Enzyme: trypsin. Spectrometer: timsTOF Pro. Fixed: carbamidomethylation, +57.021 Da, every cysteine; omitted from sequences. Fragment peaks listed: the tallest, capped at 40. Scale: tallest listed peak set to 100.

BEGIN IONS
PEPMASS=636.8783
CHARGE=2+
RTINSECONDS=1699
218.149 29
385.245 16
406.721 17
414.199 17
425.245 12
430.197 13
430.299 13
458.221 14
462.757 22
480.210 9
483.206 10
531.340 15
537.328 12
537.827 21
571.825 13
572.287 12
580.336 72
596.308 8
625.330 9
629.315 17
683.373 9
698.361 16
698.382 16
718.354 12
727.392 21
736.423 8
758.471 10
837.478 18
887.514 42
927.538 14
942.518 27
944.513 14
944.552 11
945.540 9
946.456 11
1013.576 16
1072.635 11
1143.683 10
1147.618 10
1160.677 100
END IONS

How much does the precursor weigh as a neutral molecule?
It is 1271.742 Da, since (m/z − 1.00728) × 2 gives that value.

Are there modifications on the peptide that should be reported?
No, there is none to report.

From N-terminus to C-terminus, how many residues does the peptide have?
Residue count: 12.

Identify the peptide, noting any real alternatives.
ISKGENLTVIAK
Posterior probability: 0.99

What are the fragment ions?
* 218.149 = y2+
* 430.299 = y4+
* 531.340 = y5+
* 758.471 = y7+
* 887.514 = y8+
* 944.552 = y9+
* 1072.635 = y10+
* 580.336 = y11++
* 629.315 = b6+
* 942.518 = b9+
* 571.825 = y11-NH3++
* 462.757 = b9-H2O++
* 458.221 = ENLT internal

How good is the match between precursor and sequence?
The m/z should be 636.8797 in theory, so the error is -2.2 ppm.

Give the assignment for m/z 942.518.
m/z 942.518 is labelled b9+, which refers to the first 9 residues (ISKGENLTV), charge 1+.